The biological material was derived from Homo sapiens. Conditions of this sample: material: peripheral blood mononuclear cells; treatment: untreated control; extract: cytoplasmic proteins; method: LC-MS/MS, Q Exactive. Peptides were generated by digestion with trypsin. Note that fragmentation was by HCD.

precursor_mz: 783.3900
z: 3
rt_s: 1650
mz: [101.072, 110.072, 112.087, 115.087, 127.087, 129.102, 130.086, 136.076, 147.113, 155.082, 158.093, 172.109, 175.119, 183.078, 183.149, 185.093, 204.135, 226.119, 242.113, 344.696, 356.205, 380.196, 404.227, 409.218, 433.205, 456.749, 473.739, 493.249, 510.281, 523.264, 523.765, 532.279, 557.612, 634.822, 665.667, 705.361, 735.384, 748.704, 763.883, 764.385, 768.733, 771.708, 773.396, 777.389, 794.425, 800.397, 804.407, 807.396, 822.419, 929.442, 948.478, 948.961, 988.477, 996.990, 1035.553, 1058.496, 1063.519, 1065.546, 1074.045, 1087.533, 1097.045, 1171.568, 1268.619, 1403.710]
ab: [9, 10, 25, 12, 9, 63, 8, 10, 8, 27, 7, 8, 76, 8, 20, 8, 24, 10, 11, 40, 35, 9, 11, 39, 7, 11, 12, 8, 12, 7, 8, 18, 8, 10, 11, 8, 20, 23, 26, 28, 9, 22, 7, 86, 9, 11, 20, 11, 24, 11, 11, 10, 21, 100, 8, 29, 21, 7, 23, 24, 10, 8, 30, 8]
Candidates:
1. QARPGPQSPGSPLEEERQTQR [90%]
Formula: C96H158N34O35 | Intensity explained: 72% | Precursor neutral mass: 2347.148 Da | Stretches of unproven order: Q1-R3, P4-G5, P6-Q7, P9-S11, P12-E14, T19-Q20
Peaks accounted for: 101.072 is a1; 112.087 is immonium R-NH3; 127.087 is int PG-CO; 155.082 is int PG; 158.093 is y1-NH3; 172.109 is a2; 175.119 is y1; 183.078 is b2-NH3; 185.093 is int SP; 226.119 is int PQ; 242.113 is int SPG; 344.696 is y5^2; 356.205 is b3; 380.196 is int PGPQ; 404.227 is y3; 409.218 is y6^2; 473.739 is y7^2; 493.249 is b5-NH3; 510.281 is b5; 523.264 is b11-H2O^2; 523.765 is b11-H2O^2 iso1; 532.279 is y4; 634.822 is y10-NH3^2; 735.384 is b7; 763.883 is y13^2; 764.385 is y13^2 iso1; 777.389 is p-H2O^3; 794.425 is a8; 800.397 is y6-NH3; 804.407 is b8-H2O; 807.396 is y14^2; 822.419 is b8; 929.442 is y7-NH3; 988.477 is y18-NH3^2; 996.990 is y18^2; 1058.496 is y8-NH3; 1063.519 is b11; 1087.533 is b20^2; 1171.568 is y9-NH3; 1268.619 is y10-NH3